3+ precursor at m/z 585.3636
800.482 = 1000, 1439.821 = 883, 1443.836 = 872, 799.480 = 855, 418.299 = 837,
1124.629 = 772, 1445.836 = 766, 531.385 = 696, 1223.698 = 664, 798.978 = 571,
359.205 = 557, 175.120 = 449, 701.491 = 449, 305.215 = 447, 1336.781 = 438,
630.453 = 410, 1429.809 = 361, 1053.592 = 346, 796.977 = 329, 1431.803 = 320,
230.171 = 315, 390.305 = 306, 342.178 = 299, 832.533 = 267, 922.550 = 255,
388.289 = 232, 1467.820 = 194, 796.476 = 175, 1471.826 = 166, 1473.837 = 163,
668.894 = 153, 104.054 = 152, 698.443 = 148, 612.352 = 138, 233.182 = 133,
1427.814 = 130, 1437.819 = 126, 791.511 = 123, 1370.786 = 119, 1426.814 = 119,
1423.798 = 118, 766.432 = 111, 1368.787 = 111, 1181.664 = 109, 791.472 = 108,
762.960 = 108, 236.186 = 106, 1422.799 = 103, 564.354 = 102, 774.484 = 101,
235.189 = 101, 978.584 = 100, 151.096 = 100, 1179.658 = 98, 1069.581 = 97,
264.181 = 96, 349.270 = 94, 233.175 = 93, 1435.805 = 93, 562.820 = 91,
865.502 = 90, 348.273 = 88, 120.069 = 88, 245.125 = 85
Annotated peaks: 175.120 [y1], 359.205 [y3], 791.511 [y4], 922.550 [y5], 1053.592 [y6], 1124.629 [y7], 562.820 [y7^2], 1223.698 [y8], 612.352 [y8^2], 1336.781 [y9], 668.894 [y9^2], 418.299 [b1], 531.385 [b2], 630.453 [b3], 701.491 [b4], 832.533 [b5], 698.443 [b7^2], 245.125 [y2-NH3], 342.178 [y3-NH3], 774.484 [y4-NH3], 390.305 [a1], 564.354 [internal MK[TMTpro]], 766.432 [internal AMMK[TMTpro]], 104.054 [immonium M], 305.215 [intact tag]
Best hit: [TMTpro]-LIVAMMK[TMTpro]PSR
Probability correct: 99%
Runners-up: none close
Modifications: a TMTpro tag on the N-terminus and a TMTpro tag on K7
Molecular formula: C66[13C]14H142N16[15N]4O18S2
Calculated mass: 1753.0603 Da
Mass error: +4.9 ppm
Bond coverage: 8 of 9
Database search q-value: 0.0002
Residues whose order the peaks leave open: P8-S9

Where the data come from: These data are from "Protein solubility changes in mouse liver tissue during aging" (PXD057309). Derived from Mus musculus. Experimental condition: run type: fraction series; material: liver; fraction: 40. The proteins underwent trypsin digestion. Fragmentation: HCD; instrument: Orbitrap Exploris 480.